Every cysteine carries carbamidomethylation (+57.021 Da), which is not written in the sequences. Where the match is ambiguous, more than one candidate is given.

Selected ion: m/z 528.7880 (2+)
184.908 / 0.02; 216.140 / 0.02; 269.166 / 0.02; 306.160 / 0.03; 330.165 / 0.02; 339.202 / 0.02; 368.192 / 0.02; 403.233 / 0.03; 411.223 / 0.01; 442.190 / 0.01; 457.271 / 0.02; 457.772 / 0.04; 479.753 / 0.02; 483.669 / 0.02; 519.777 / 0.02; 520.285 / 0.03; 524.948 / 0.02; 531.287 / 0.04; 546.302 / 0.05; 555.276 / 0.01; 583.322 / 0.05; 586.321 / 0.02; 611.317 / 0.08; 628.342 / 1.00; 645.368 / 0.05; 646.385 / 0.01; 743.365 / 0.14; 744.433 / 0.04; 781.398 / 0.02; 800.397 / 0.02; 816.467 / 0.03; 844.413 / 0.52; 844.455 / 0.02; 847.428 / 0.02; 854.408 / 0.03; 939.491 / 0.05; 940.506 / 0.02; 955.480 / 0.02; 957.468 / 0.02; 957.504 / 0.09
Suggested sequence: VLTDPQIDR (very high, 99%)
Modifications: none; Share of listed intensity explained: 77%; Cleavages seen: 6 of 8; From protein: SAM-dependent methyltransferase (CCNA_02530, A0A0H3CA07); Residues the ladder does not order: I7-R9
Peaks accounted for: y5 = 628.342; y7 = 844.413; y6 = 743.365; y8 = 957.504; y5-NH3 = 611.317; y8-H2O = 939.491; y4 = 531.287; precursor-NH3^2 = 520.285; y3 = 403.233; y5-NH3^2 = 306.160; precursor-H2O^2 = 519.777; int. PQI = 339.202; int. LTD = 330.165; b4-H2O = 411.223; int. TDPQ = 442.190

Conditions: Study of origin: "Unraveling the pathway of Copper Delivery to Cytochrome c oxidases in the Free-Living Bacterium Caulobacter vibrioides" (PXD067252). Origin (species): Caulobacter vibrioides NA1000. Sample details: strain: NA1000; material: whole cells. Digestion: trypsin. Instrument of acquisition: timsTOF Pro.